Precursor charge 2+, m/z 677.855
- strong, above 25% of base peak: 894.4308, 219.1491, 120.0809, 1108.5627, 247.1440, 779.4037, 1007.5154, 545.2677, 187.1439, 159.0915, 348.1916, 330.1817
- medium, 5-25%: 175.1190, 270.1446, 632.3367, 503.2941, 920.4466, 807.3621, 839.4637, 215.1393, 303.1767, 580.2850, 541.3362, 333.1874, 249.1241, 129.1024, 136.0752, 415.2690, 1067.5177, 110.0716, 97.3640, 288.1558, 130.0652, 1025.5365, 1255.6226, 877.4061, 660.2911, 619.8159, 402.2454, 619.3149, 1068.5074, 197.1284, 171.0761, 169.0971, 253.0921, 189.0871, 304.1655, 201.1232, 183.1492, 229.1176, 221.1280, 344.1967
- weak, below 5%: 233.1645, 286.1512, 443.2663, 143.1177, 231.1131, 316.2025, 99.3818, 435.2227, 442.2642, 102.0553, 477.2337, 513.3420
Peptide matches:
  VFTIDFETVQR, very high
Mods: none
Chemical formula: C62H95N15O19
Calculated mass: 1353.6929 Da
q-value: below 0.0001
Source protein: Putative transcriptional regulator, XRE family (Pden_1093, A1B107)
Species: Paracoccus denitrificans
Measured neutral mass: 1353.695 Da
Annotation: 102.0553 imm(E) | 120.0809 imm(F) | 175.1190 y1 | 187.1439 int(TI-28) | 197.1284 int(TI-18) | 201.1232 int(TV) | 215.1393 int(TI) | 219.1491 a2 | 221.1280 int(FT-28) | 229.1176 int(ID) | 231.1131 int(FT-18) | 247.1440 b2 | 249.1241 int(FT) | 286.1512 y2-17 | 303.1767 y2 | 330.1817 b3-18 | 348.1916 b3 | 402.2454 y3 | 443.2663 b4-18 | 477.2337 int(FTID) | 503.2941 y4 | 619.3149 y10-18^2+ | 619.8159 y10-18^2+ isotope | 632.3367 y5 | 779.4037 y6 | 877.4061 y7-17 | 894.4308 y7 | 1007.5154 y8 | 1108.5627 y9 | 1255.6226 y10

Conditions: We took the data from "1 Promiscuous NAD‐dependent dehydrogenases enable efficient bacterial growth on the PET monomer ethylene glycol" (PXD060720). Source organism: Paracoccus denitrificans SD1. Recorded for this sample: material: cells. The protease here was trypsin. Spectra were recorded on Orbitrap Exploris 480 using HCD fragmentation.